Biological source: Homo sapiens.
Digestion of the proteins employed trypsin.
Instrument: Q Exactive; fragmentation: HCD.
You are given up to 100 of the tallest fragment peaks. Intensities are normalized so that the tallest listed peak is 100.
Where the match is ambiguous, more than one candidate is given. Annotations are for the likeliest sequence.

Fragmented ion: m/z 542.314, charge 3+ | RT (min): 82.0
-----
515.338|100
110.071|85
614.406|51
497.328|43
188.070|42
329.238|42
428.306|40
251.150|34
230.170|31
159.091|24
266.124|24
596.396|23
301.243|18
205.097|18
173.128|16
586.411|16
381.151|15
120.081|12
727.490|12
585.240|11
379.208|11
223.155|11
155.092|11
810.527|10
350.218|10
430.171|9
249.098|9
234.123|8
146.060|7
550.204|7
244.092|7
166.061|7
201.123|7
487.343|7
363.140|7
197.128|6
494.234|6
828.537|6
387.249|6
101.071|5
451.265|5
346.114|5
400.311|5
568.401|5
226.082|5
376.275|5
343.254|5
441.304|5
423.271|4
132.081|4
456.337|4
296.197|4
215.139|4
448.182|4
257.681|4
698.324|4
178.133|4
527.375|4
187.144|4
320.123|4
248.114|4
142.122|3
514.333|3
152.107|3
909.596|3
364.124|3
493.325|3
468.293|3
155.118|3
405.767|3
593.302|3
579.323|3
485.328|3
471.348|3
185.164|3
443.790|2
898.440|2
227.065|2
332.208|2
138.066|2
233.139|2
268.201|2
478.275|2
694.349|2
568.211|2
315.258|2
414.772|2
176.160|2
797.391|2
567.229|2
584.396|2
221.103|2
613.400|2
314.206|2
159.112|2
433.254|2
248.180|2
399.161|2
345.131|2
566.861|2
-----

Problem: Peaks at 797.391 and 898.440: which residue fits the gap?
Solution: The spacing of 101.049 matches threonine (T), whose residue mass is 101.048.

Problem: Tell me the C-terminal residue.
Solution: Tryptophan, written W.

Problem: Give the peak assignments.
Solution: 205.097 y1, 320.123 y2, 448.182 y3, 585.240 y4, 698.324 y5, 797.391 y6, 898.440 y7, 329.238 b1, 428.306 b2, 515.338 b3, 614.406 b4, 727.490 b5, 828.537 b6, 430.171 y3-18, 567.229 y4-18, 568.211 y4-17, 497.328 b3-18, 596.396 b4-18, 810.527 b6-18, 909.596 b7-18, 301.243 a1, 400.311 a2, 487.343 a3, 586.411 a4, 173.128 int TV-28, 187.144 int LT-28, 197.128 int LT-18, 201.123 int TV, 215.139 int LT, 223.155 int LH-28, 244.092 int QD, 251.150 int LH, 266.124 int HQ, 296.197 int VLT-18, 314.206 int VLT, 350.218 int VLH, 379.208 int LHQ, 381.151 int HQD, 451.265 int TVLH, 478.275 int VLHQ, 494.234 int LHQD, 101.071 imm. Q, 110.071 imm. H, 159.091 imm. W, 230.170 cleaved tag

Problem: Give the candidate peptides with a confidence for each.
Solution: [+229.1629]-VVSVLTVLHQDW [99%]

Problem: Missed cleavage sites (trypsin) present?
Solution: None.